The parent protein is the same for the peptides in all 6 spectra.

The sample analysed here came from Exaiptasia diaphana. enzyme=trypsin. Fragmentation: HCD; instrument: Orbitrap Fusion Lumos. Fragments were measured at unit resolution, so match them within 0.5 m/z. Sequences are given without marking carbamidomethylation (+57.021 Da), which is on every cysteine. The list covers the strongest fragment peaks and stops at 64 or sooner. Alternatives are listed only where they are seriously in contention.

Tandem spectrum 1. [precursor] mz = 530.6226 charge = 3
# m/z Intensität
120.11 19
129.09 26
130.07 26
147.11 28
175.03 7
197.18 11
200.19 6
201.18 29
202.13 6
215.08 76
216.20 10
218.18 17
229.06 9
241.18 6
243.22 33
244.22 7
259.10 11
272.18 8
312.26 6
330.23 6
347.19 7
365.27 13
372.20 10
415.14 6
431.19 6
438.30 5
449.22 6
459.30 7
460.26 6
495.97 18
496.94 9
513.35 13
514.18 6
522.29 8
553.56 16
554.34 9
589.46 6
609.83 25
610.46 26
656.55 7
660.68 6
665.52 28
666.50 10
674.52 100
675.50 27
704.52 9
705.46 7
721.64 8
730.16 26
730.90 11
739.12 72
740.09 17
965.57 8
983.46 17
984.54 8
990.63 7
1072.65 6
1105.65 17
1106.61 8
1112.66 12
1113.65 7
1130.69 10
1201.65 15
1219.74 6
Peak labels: [(147.11, "y1"), (218.18, "y2"), (365.27, "y3"), (990.63, "y8"), (495.97, "y8++"), (1105.65, "y9"), (553.56, "y9++"), (609.83, "y10++"), (674.52, "y11++"), (739.12, "y12++"), (243.22, "b2"), (372.20, "b3"), (983.46, "b8"), (129.09, "y1-H2O"), (130.07, "y1-NH3"), (200.19, "y2-H2O"), (201.18, "y2-NH3"), (347.19, "y3-H2O"), (589.46, "y5-H2O"), (1201.65, "y10-NH3"), (665.52, "y11-H2O++"), (730.16, "y12-H2O++"), (965.57, "b8-H2O"), (215.08, "a2"), (120.11, "imm. F"), (984.54, "b8 13C"), (1106.61, "y9 13C")]
Matches:
1. LEELDNLRLEFAK (0.99)

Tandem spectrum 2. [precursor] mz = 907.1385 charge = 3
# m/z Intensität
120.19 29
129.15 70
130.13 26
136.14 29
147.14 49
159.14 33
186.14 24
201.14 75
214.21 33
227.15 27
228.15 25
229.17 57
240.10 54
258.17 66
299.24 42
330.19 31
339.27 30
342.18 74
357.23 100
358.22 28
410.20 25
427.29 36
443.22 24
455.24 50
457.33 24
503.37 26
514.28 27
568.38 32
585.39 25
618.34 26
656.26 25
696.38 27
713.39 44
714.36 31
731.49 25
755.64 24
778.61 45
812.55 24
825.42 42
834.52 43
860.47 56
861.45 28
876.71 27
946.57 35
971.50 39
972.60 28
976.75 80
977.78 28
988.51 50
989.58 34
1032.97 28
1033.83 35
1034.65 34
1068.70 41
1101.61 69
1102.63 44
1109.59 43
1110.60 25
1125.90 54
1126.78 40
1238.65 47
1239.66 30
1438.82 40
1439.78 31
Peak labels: [(147.14, "y1"), (503.37, "y4"), (618.34, "y5"), (731.49, "y6"), (946.57, "y8"), (1109.59, "y9"), (1238.65, "y10"), (1438.82, "y12"), (755.64, "y13++"), (876.71, "y15++"), (976.75, "y17++"), (1032.97, "y18++"), (1068.70, "y19++"), (1125.90, "y20++"), (229.17, "b2"), (357.23, "b3"), (129.15, "y1-H2O"), (339.27, "b3-H2O"), (201.14, "a2"), (136.14, "imm. Y"), (358.22, "b3 13C"), (1110.60, "y9 13C"), (1239.66, "y10 13C"), (1439.78, "y12 13C")]
Matches:
1. VEQINAIAEELASLEYSKIDEVQK (0.99)

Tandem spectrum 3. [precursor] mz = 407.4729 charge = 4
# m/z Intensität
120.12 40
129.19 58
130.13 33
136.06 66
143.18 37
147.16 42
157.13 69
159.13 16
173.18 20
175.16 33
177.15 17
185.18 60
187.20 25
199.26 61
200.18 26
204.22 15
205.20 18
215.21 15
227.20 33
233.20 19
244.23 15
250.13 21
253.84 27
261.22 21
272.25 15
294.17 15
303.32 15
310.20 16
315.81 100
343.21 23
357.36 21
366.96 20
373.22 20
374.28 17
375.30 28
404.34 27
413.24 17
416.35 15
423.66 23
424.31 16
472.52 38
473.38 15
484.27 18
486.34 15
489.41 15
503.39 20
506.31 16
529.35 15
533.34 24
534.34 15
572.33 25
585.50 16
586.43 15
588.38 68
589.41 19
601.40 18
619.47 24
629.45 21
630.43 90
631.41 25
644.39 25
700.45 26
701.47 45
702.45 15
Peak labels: [(147.16, "y1"), (303.32, "y2"), (416.35, "y3"), (503.39, "y4"), (294.17, "b2"), (506.31, "b4"), (253.84, "b4++"), (366.96, "b6++"), (423.66, "b7++"), (129.19, "y1-H2O"), (373.22, "b3-H2O"), (601.40, "b5-H2O or y5-NH3"), (136.06, "imm. Y")]
Matches:
1. HRPDLINYDSLRK (0.99)

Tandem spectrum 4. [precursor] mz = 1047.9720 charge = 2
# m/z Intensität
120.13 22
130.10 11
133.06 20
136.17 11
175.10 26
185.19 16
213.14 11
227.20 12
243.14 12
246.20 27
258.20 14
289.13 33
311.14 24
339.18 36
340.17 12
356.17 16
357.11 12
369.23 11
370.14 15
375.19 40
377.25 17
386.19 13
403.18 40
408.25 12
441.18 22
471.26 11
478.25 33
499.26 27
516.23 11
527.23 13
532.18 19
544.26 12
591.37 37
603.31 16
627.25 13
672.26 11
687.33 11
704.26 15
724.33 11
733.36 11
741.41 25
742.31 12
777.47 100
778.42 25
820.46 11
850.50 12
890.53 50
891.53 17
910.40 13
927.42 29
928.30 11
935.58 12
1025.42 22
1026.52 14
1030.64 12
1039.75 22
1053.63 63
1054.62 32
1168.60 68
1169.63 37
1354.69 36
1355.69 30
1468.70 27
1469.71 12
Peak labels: [(175.10, "y1"), (246.20, "y2"), (377.25, "y3"), (478.25, "y4"), (591.37, "y5"), (777.47, "y7"), (890.53, "y8"), (1053.63, "y9"), (527.23, "y9++"), (1168.60, "y10"), (1354.69, "y11"), (1468.70, "y12"), (935.58, "y15++"), (339.18, "b3"), (499.26, "b4"), (627.25, "b5"), (741.41, "b6"), (927.42, "b7"), (724.33, "b6-NH3"), (910.40, "b7-NH3"), (1025.42, "b8-NH3"), (311.14, "a3"), (471.26, "a4"), (136.17, "imm. Y"), (742.31, "b6 13C"), (778.42, "y7 13C"), (891.53, "y8 13C"), (928.30, "b7 13C"), (1026.52, "b8-NH3 13C"), (1054.62, "y9 13C"), (1169.63, "y10 13C"), (1355.69, "y11 13C"), (1469.71, "y12 13C")]
Matches:
1. (-17.03)-QNICQNWDYLGELTMAR (0.99)

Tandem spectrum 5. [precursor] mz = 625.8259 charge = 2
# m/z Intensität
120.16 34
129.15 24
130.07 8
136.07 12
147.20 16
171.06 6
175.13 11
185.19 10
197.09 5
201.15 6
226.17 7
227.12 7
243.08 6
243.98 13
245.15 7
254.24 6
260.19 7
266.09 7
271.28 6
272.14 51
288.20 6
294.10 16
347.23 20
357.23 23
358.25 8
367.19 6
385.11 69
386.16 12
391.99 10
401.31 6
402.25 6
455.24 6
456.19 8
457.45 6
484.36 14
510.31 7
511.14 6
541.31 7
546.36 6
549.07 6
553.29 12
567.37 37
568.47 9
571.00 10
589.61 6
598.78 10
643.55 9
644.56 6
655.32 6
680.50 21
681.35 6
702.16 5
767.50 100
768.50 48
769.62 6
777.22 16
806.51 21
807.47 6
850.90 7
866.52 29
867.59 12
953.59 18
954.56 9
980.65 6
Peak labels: [(147.20, "y1"), (260.19, "y2"), (347.23, "y3"), (510.31, "y4"), (567.37, "y5"), (680.50, "y6"), (767.50, "y7"), (866.52, "y8"), (272.14, "b2"), (385.11, "b3"), (484.36, "b4"), (129.15, "y1-H2O"), (254.24, "b2-H2O"), (367.19, "b3-H2O"), (553.29, "b5-H2O"), (357.23, "a3"), (456.19, "a4"), (136.07, "imm. Y"), (386.16, "b3 13C"), (568.47, "y5 13C"), (681.35, "y6 13C"), (768.50, "y7 13C"), (867.59, "y8 13C")]
Matches:
1. (-17.03)-QCLVSLGYSLK (0.99)

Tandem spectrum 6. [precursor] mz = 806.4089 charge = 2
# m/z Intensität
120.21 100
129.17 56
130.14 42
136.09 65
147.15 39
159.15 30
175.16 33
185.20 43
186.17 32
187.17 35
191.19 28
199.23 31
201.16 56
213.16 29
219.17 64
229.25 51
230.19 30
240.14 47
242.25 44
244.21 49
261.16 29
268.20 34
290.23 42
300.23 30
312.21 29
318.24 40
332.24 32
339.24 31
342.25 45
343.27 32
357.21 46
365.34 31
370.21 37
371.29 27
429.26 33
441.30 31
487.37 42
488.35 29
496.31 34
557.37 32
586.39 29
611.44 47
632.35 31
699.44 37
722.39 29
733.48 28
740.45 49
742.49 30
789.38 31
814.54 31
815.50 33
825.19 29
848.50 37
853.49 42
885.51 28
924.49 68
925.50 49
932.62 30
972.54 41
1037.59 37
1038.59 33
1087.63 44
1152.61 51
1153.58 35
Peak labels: [(147.15, "y1"), (365.34, "y3"), (496.31, "y4"), (611.44, "y5"), (740.45, "y6"), (853.49, "y7"), (924.49, "y8"), (1037.59, "y9"), (1152.61, "y10"), (219.17, "b2"), (332.24, "b3"), (129.17, "y1-H2O"), (722.39, "y6-H2O"), (201.16, "b2-H2O"), (557.37, "b5-H2O"), (742.49, "b7-NH3"), (191.19, "a2"), (925.50, "y8 13C"), (1153.58, "y10 13C")]
Matches:
1. FAIQDIAIEDMFAK (0.99)

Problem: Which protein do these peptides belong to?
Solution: Uncharacterized protein (A0A913WUE9).

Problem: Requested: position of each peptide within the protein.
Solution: FAIQDIAIEDMFAK (130-143), HRPDLINYDSLRK (182-194), VEQINAIAEELASLEYSKIDEVQK (447-470), QNICQNWDYLGELTMAR (473-489), LEELDNLRLEFAK (500-512), QCLVSLGYSLK (762-772).

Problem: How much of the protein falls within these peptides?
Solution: Coverage: 92 of 881 residues, 10%.